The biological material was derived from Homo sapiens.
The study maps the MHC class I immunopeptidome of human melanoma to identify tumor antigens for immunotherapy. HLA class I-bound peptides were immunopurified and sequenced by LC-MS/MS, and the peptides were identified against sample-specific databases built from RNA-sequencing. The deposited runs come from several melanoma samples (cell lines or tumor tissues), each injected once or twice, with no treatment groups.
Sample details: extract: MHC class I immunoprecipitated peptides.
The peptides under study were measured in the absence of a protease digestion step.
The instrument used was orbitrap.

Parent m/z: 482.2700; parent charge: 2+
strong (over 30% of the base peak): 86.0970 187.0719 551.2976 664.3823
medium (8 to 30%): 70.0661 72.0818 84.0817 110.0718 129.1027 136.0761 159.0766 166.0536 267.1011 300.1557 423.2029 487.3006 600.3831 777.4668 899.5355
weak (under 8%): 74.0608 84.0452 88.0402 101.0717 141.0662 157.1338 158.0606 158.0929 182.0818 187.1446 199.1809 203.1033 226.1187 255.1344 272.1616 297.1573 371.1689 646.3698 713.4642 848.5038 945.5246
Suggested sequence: DALLKRTM(ox), secure, 99%
Chemical formula: C40H74N12O13S
Calculated monoisotopic mass: 962.5219 Da
Source protein: Cell division cycle-associated 7-like protein (CDCA7L, Q96GN5)
Taxon: Homo sapiens
Fragment assignments: 74.0608 T immonium; 84.0817 K-NH3 immonium; 86.0970 L/I immonium; 88.0402 a1; 159.0766 a2; 166.0536 y1; 187.0719 b2; 203.1033 y2-CH4SO; 267.1011 y2; 272.1616 a3; 300.1557 b3; 423.2029 y3; 487.3006 y4-CH4SO; 551.2976 y4; 600.3831 y5-CH4SO; 646.3698 y5-H2O; 664.3823 y5; 713.4642 y6-CH4SO; 777.4668 y6; 848.5038 y7